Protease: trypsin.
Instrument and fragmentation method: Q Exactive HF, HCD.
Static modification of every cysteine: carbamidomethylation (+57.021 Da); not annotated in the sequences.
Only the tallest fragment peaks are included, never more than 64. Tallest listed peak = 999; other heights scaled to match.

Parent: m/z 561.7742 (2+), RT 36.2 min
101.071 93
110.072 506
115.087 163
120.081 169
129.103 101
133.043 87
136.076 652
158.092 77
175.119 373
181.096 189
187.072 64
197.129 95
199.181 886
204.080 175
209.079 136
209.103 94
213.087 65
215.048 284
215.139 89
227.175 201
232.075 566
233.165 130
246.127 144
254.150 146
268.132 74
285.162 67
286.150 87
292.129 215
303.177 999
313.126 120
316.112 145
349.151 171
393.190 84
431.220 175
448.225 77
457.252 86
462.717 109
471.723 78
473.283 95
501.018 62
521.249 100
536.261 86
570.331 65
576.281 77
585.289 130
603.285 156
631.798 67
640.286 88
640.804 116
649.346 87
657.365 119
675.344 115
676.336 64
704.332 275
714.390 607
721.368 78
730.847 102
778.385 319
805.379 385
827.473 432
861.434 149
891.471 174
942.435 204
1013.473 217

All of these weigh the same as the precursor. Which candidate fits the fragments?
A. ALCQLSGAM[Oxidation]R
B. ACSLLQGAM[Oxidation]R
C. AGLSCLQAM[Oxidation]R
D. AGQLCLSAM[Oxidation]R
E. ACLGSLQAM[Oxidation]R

ACLGSLQAM[Oxidation]R, option E.

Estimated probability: 99%
Fragment matches: y1 (175.12), y3 (393.19), y4 (521.25), y6 (721.37), y7 (778.39), y8 (891.47), b2 (232.08), y1-NH3 (158.09), y4-CH4SO (457.25), y6-CH4SO (657.37), y6-NH3 (704.33), y7-CH4SO (714.39), y8-CH4SO (827.47), a2 (204.08), immonium Q (101.07), immonium C(cam) (133.04)